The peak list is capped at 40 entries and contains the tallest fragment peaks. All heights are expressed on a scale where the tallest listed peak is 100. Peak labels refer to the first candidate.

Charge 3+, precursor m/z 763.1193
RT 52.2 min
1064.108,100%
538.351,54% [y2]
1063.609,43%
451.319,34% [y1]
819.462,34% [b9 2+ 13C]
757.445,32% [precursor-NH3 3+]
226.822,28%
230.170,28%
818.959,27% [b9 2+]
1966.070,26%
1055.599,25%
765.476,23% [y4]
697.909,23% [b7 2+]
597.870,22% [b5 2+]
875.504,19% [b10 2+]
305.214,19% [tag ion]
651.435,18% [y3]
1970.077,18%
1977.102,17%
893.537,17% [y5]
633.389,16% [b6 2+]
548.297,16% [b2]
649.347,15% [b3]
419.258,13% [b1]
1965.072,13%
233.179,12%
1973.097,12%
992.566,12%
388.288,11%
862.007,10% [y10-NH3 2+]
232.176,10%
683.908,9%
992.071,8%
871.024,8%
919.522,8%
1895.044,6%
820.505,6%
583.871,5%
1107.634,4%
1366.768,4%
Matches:
- [TMTpro]-NETLK[TMTpro]AEQNLSK[TMTpro] [99%]
Calculated mass: 2286.3365 Da
Precursor error: -0.2 ppm
Intensity explained: 49%
Backbone bonds with an ion: 10 of 11
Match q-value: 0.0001
Source protein: Uncharacterized protein (Bd2697, Q6MJS2)
Protein's organism: Bdellovibrio bacteriovorus
Precursor neutral mass: 2286.336 Da
Order not fixed by the main ion series: L4-K5

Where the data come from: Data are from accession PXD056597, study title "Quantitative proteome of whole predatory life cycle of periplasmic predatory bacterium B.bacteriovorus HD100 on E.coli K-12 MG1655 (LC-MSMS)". Derived from Bdellovibrio bacteriovorus HD100. Recorded for this sample: strain: HD100 and K-12 MG1655; material: cell pellet; genotype: wild type; medium: Ca/HEPES buffer. Protein cleavage by trypsin. These spectra were measured on Orbitrap Fusion Lumos.